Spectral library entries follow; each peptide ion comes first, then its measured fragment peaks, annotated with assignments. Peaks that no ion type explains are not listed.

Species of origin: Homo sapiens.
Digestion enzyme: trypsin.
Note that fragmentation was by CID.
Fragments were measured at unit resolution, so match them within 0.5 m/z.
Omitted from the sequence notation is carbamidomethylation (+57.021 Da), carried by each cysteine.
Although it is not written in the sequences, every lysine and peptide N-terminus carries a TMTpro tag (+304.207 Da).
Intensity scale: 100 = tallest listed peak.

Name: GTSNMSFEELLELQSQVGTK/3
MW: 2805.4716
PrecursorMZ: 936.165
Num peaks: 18
451.43 54 y1
552.57 28 y2
591.54 40 y3-H2O
609.57 100 y3
610.51 21 y3 isotope
690.64 18 y4-H2O
700.89 21 b10^2
708.61 56 y4
709.64 18 y4 isotope
748.66 41 b11-H2O^2
757.73 75 b11^2
822.01 41 b12^2
836.72 24 y5
878.57 24 b13^2
923.72 17 y6
986.47 81 b15^2
1050.12 17 b16^2
1514.05 16 b11
How sure: 0.99

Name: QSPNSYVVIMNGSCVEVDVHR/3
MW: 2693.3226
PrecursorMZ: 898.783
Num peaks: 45
409.98 8 b5^2
411.39 16 y3
433.41 15 b1
468.59 7 y12^3
491.52 34 b6^2
520.39 14 b2
526.41 28 y4
527.33 10 y4 isotope
541.08 100 b7^2
590.61 55 b8^2
625.51 20 y5
626.52 7 y5 isotope
647.21 36 b9^2
702.14 19 y12^2
731.59 8 b4
754.56 30 y6
755.50 10 y6 isotope
758.64 16 y13^2
798.34 34 b12^2
800.65 21 b5-H2O
801.77 7 b5-H2O isotope
818.60 10 b5
853.62 18 y7
854.61 8 y7 isotope
981.73 24 b6
1013.72 18 y8
1014.70 10 y8 isotope
1080.79 36 b7
1081.81 16 b7 isotope
1100.75 18 y9
1101.76 11 y9 isotope
1157.84 36 y10
1158.81 20 y10 isotope
1179.92 42 b8
1180.92 28 b8 isotope
1271.84 51 y11
1272.91 31 y11 isotope
1293.01 35 b9
1293.98 27 b9 isotope
1402.94 30 y12
1404.00 21 y12 isotope
1424.09 12 b10
1425.05 10 b10 isotope
1516.04 12 y13
1517.06 12 y13 isotope
How sure: 0.99

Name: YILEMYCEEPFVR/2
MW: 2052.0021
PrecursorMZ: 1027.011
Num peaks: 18
440.45 33 a1
468.46 85 b1
518.46 100 y4
519.46 34 y4 isotope
581.51 61 b2
647.57 43 y5
694.59 44 b3
823.66 85 b4
824.71 48 b4 isotope
936.58 44 y7
954.61 58 b5
1099.69 49 y8
1117.83 38 b6
1230.86 56 y9
1359.87 55 y10
1406.97 28 b8
1472.95 57 y11
1586.05 39 y12
How sure: 0.99

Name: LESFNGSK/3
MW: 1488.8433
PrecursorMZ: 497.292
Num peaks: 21
355.34 13 y4^2
382.26 22 b4-H2O^2
391.30 13 b4^2
448.39 19 b5^2
451.38 98 y1
452.42 17 y1 isotope
476.92 47 b6^2
491.36 100 p-H2O^3
511.70 51 b7-H2O^2
520.48 41 b7^2 or y2-H2O
538.48 18 y2
539.55 5 y2 isotope
547.48 15 b2
548.44 5 b2 isotope
595.43 24 y3
596.48 4 y3 isotope
616.45 8 b3-H2O
634.48 26 b3
635.43 4 b3 isotope
781.54 19 b4
782.63 7 b4 isotope
How sure: 0.99

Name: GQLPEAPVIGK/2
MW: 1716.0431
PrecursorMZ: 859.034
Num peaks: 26
362.29 6 b1
451.39 10 y1
462.37 5 a2
490.36 43 b2
491.31 4 b2 isotope
508.46 37 y2
575.46 21 a3
603.51 80 b3
621.54 21 y3
799.67 3 y5-H2O
817.71 63 y5
818.82 10 y5 isotope
829.60 28 b5
830.72 3 b5 isotope
850.30 13 p-H2O^2
888.72 19 y6
889.71 3 y6 isotope
900.63 44 b6
901.48 10 b6 isotope
1017.76 3 y7
1096.78 17 b8
1114.84 100 y8
1115.82 20 y8 isotope
1209.88 28 b9
1227.92 14 y9
1266.93 7 b10
How sure: 0.99